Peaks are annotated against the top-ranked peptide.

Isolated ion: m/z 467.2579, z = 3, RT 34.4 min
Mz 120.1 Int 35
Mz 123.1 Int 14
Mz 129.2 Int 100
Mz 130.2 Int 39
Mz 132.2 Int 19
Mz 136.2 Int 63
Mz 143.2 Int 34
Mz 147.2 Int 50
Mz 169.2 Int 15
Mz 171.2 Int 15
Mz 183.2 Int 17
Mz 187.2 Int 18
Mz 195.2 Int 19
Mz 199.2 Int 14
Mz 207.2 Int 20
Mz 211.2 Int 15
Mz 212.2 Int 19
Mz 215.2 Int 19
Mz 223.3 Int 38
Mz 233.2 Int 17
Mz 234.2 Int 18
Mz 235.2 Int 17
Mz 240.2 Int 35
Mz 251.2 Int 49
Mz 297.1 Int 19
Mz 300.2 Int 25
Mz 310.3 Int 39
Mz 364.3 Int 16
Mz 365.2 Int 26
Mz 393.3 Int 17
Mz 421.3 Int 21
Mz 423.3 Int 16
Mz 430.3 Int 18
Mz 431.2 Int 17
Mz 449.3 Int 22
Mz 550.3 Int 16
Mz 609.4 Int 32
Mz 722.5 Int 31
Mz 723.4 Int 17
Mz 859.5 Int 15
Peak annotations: 147.2 (y1) | 310.3 (y2) | 423.3 (y3) | 212.2 (y3²⁺) | 609.4 (y5) | 722.5 (y6) | 859.5 (y7) | 430.3 (y7²⁺) | 129.2 (y1-H2O) | 240.2 (b2-H2O) | 297.1 (b3-H2O) | 136.2 (imm Y) | 723.4 (y6+i)
Best match: EQGILHLGELYK (confidence 0.95)
Elemental formula: C64H102N16O19 | Calculated monoisotopic mass: 1398.7507 Da | Backbone bonds with an ion: 6 of 11 | Neutral mass: 1398.752 Da | Order not shown by the fragments: E1-L5, G8-E9

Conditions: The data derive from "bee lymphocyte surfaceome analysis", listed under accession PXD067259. The sample derives from Apis mellifera. The study maps the cell surface proteome (surfaceome) of honey bee hemocytes to catalogue proteins that mediate immune cell interactions. Hemocytes were shaved with trypsin to release surface peptides, which were analysed by shotgun proteomics alongside transcriptomics. The enzyme used for digestion was trypsin. Fragmentation was carried out by HCD, with Orbitrap Exploris 240 as the instrument. Fragment masses are of low resolution, good to about 0.5 m/z.